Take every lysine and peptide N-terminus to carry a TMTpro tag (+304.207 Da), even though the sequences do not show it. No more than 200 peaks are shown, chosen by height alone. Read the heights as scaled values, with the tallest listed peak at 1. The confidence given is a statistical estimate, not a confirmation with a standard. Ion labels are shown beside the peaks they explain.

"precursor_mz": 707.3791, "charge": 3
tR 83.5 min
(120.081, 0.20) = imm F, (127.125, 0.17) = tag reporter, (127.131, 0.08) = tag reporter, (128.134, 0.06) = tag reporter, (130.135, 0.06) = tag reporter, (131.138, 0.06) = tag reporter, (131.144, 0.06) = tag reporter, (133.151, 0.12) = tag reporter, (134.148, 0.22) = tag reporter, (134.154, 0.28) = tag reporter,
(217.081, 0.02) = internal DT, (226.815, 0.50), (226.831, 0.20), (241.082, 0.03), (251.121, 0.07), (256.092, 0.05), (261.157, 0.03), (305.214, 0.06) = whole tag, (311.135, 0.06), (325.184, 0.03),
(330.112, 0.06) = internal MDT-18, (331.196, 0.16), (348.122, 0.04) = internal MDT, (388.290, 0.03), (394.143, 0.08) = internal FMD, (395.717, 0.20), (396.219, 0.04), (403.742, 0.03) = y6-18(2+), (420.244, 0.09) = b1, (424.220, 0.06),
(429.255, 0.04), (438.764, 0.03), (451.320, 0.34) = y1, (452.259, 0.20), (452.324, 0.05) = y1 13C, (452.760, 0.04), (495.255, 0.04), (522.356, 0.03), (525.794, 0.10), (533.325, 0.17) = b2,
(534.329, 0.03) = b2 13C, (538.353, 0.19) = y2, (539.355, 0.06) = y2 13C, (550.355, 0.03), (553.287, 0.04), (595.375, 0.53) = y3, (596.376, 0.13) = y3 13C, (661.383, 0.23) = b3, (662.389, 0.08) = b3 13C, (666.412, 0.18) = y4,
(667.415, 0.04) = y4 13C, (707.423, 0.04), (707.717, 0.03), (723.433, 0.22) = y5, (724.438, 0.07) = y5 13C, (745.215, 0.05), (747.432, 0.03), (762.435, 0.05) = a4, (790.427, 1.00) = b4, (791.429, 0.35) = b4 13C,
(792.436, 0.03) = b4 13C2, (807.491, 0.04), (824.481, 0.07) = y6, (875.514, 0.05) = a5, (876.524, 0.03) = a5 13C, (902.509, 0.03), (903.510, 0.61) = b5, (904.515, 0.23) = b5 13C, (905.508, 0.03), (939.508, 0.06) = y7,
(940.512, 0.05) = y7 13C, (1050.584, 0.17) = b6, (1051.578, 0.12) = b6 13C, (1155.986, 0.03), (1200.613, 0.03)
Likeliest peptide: DLQEIFMDTGAGSK, high
Molecular formula: C80[13C]14H152N18[15N]4O30S; Monoisotopic mass: 2119.1117 Da; Error: +1.8 ppm; Bonds covered: 13 of 13; Protein's organism: Bdellovibrio bacteriovorus; Precursor neutral mass: 2119.115 Da; Order taken from the database: none

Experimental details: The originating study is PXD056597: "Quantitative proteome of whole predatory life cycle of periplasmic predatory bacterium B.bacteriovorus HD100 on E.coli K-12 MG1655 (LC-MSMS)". Taxon: Bdellovibrio bacteriovorus HD100. The proteins were cleaved with trypsin. Instrument of acquisition: Orbitrap Fusion Lumos.